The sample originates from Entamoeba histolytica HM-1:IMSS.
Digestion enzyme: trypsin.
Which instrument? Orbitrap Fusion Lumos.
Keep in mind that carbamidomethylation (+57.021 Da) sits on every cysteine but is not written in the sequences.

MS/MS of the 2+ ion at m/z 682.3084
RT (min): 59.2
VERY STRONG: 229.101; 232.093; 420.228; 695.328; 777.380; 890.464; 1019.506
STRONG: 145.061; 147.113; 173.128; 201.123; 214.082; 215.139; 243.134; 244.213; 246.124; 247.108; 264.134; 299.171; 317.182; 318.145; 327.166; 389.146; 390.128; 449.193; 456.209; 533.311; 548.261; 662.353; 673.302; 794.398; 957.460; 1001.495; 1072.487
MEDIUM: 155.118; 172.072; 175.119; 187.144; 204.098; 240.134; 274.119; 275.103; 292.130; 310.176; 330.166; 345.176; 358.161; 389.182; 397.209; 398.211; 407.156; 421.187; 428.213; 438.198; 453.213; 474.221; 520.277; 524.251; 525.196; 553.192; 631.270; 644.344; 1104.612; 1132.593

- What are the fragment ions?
  175.119 (y1), 449.193 (y4), 548.261 (y5), 695.328 (y6), 794.398 (y7), 957.460 (y8), 1072.487 (y9), 292.130 (b2), 407.156 (b3), 274.119 (b2-H2O), 275.103 (b2-NH3), 389.146 (b3-H2O), 390.128 (b3-NH3), 553.192 (b4-NH3), 264.134 (a2), 673.302 (precursor-H2O 2+)

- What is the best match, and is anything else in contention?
  - QYDYVFVGCGR (almost certain)

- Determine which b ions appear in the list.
  b2 and b3.

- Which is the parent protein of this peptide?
  dihydropyrimidine dehydrogenase (NADP(+)) (EHI_012980, C4LX69), residues 231 to 241.

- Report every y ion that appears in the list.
  y1, y4, y5, y6, y7, y8 and y9.

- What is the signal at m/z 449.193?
  That peak, m/z 449.193, is y4: the last 4 residues (GCGR), charge 1+.